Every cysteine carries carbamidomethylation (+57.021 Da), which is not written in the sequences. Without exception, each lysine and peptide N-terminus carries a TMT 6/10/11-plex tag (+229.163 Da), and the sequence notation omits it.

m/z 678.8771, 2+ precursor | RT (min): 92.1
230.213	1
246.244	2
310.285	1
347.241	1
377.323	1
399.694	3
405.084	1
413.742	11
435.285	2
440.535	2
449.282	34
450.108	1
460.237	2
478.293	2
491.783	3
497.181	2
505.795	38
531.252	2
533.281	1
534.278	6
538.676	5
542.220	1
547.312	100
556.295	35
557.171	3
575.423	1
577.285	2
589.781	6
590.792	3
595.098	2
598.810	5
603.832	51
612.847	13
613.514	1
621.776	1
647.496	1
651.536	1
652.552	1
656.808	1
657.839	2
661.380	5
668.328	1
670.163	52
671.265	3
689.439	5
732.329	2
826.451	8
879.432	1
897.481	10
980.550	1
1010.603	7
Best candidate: FTPNHALTLN
Assignment confidence: confident, 99%
Modified residues: only the fixed ones; Molecular formula: C59[13C]4H98N15[15N]O17; Bond coverage: 7 of 9; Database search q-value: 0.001; Neutral mass: 1355.740 Da; Order not shown by the fragments: P3-H5
Identified fragments: 547.312 is b8-H2O++; 603.832 is b9-H2O++; 505.795 is b7++; 556.295 is b8++; 612.847 is b9++; 413.742 is b5++; 897.481 is b6; 826.451 is b5; 1010.603 is b7; 478.293 is b2; 980.550 is y9

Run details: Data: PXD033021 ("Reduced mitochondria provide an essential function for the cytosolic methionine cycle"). Sample species: Paratrimastix pyriformis. Sample conditions: material: cells; tmt channels: differential centrifugation subcellular fractions (LOPIT). Digest: trypsin. Acquired on Orbitrap Fusion with CID.